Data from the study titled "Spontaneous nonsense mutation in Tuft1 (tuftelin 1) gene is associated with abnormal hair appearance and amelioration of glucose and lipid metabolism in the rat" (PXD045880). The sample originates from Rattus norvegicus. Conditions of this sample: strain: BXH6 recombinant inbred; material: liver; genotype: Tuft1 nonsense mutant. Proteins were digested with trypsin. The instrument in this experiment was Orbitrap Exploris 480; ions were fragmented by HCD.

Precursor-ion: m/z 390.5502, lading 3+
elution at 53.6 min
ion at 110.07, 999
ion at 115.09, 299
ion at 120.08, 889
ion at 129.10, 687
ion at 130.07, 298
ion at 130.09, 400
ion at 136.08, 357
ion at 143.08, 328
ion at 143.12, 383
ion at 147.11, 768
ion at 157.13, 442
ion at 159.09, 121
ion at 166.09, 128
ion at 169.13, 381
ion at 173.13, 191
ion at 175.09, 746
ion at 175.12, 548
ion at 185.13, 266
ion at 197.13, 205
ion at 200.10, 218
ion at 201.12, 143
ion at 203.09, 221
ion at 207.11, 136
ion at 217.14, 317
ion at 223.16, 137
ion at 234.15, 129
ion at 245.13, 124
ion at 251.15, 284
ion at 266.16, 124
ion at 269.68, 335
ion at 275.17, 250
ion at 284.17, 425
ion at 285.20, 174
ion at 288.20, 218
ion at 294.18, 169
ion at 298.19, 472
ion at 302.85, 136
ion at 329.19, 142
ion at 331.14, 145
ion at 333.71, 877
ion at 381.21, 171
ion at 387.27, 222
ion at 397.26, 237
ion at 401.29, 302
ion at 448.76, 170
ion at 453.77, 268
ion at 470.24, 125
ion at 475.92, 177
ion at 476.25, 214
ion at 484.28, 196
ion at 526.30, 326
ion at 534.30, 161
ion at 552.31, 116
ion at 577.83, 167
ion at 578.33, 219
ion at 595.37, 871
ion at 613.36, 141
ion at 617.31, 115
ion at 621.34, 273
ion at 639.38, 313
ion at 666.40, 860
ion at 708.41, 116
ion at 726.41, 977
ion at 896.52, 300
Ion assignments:
imm H: 110.07
y1-18: 129.10
y1-17: 130.09
y1: 147.11
a2: 175.09
internal AAG: 200.10
b2: 203.09
y2-18: 266.16
y2: 284.17
b4: 331.14
y3: 397.26
y8(2+): 448.76
y9(2+): 484.28
y4: 526.30
y5: 639.38
y6-18: 708.41
y6: 726.41
y8: 896.52
Top hit: MAAGISLELHK (secure, 99%)
Formula: C51H88N14O15S | Calculated monoisotopic mass: 1168.6274 Da | Explained intensity: 36% | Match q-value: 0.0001